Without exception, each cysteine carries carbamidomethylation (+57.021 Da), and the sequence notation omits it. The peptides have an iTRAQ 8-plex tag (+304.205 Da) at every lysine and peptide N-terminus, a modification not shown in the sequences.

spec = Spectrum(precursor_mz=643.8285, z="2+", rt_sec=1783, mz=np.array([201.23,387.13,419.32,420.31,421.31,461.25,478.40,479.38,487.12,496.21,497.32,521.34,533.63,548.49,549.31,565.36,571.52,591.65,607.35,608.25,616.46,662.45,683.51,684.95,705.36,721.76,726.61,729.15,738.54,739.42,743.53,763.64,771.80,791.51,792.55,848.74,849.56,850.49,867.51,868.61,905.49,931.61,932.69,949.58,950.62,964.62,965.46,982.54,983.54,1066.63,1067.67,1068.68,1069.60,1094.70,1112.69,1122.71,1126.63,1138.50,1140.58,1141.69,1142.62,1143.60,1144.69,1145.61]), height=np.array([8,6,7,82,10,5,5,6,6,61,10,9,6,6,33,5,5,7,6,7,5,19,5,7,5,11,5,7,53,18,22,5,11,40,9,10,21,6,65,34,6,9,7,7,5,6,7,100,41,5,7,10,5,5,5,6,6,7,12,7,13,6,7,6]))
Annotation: b1 = 420.31, y7 = 867.51, y4 = 496.21, y6 = 738.54, b4 = 791.51, y7 13C = 868.61, b2 = 549.31, y7-18 = 849.56, b3 = 662.45, y6 13C = 739.42, y4 13C = 497.32, b4 13C = 792.55, a2 = 521.34, b6-18 = 931.61, b6 = 949.58, y4-17 = 479.38, y5-18 = 607.35, y4-18 = 478.40, b7-18 = 1094.70, b6 13C = 950.62, b7 = 1112.69
Potential peptides: {"DELEGTYR": "high, 99%"}
Intensity explained: 54%; Cleavages seen: 6 of 7; Precursor neutral mass: 1285.642 Da; Residues the ladder does not order: G5-T6

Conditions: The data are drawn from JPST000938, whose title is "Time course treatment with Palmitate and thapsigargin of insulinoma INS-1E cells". Species of origin: Rattus rattus. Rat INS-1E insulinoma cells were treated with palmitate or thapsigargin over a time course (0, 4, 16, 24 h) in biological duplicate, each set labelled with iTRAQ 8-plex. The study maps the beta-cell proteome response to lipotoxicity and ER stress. Sample conditions: material: INS-1E insulinoma cells; strain: INS-1E. Proteolysis was carried out with trypsin. Data were collected with CID fragmentation on LTQ Orbitrap Velos. Fragment masses are of low resolution, good to about 0.5 m/z.